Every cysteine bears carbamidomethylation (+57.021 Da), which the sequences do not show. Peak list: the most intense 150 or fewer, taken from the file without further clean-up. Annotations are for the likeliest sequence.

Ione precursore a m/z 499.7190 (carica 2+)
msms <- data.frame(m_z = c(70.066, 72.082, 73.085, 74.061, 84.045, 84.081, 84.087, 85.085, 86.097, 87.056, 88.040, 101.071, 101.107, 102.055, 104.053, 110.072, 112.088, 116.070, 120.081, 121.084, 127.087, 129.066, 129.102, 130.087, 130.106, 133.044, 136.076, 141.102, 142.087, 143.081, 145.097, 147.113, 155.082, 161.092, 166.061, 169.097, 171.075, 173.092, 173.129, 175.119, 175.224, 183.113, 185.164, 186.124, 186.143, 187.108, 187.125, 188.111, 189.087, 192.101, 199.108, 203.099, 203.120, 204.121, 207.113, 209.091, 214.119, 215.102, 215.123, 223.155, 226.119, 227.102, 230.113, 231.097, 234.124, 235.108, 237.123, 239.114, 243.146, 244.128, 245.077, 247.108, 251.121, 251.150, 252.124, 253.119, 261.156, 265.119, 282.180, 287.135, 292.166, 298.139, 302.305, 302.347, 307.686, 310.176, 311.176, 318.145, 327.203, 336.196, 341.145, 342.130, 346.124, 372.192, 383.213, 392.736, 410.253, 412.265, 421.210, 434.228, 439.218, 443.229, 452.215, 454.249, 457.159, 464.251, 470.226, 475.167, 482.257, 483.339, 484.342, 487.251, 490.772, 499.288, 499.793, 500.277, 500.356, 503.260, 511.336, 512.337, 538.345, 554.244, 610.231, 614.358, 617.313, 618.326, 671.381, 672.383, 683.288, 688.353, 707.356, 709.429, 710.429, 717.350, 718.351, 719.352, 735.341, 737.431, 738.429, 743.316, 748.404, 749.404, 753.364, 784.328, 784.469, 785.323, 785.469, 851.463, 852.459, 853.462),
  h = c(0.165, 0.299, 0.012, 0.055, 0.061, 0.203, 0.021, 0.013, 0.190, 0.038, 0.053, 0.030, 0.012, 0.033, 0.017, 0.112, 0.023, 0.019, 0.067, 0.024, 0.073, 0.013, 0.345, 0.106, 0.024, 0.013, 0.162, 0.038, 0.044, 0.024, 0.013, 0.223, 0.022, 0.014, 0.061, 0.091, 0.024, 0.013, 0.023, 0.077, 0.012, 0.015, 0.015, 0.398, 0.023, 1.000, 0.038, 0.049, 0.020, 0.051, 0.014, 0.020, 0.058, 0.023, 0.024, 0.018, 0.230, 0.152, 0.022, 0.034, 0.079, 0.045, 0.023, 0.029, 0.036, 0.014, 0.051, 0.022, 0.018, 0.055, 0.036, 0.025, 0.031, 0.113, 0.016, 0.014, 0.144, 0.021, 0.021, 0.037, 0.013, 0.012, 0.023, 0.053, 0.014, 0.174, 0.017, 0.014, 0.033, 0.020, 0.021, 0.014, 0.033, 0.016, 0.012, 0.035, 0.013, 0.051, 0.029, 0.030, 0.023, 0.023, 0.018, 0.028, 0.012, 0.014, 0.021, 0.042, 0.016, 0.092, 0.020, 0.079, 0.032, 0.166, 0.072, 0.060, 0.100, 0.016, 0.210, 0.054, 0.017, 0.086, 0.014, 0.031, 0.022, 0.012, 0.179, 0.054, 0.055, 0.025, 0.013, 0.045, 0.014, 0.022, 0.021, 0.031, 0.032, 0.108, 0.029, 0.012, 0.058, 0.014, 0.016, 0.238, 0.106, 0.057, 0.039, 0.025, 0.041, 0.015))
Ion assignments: 147.113 (y1+ +K), 310.176 (y2+ +Y), 439.218 (y3+ +E), 554.244 (y4+ +D), 683.288 (y5+ +E), 784.328 (y6+ +T), 215.102 (b2+ +DV), 129.102 (y1-H2O+), 130.087 (y1-NH3+), 292.166 (y2-H2O+), 421.210 (y3-H2O+), 298.139 (b3-H2O+), 88.040 (a1+), 187.108 (a2+), 346.124 (internal TED), 475.167 (internal TEDE), 72.082 (immonium V), 74.061 (immonium T), 84.045 (immonium E-H2O), 84.081 (immonium K-NH3), 101.107 (immonium K), 102.055 (immonium E), 136.076 (immonium Y), 73.085 (immonium V 13C), 85.085 (immonium K-NH3 13C), 130.106 (y1-H2O+ 13C), 188.111 (a2+ 13C), 311.176 (y2+ 13C)
First choice: DVTEDEYK, probability 99%
PTMs: none
Calculated mass: 997.4240 Da
Precursor mass error: -0.6 ppm
Cleavages seen: 6 of 7
Protein match: Heat shock protein HSP 90-alpha (QR46_4218, A0A132NNY9)
Position in protein: 281-288
Precursor neutral mass: 997.423 Da

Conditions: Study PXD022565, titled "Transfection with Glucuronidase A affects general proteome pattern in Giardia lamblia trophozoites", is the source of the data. The sample comes from Giardia duodenalis assemblage B. Sample conditions: strain: WBC6; material: trophozoites; genotype: wild type (untransfected); medium: modified TYI-S-33. Enzymatic digestion was performed using trypsin. The fragmentation method was HCD, and the measurements were made on Q Exactive HF.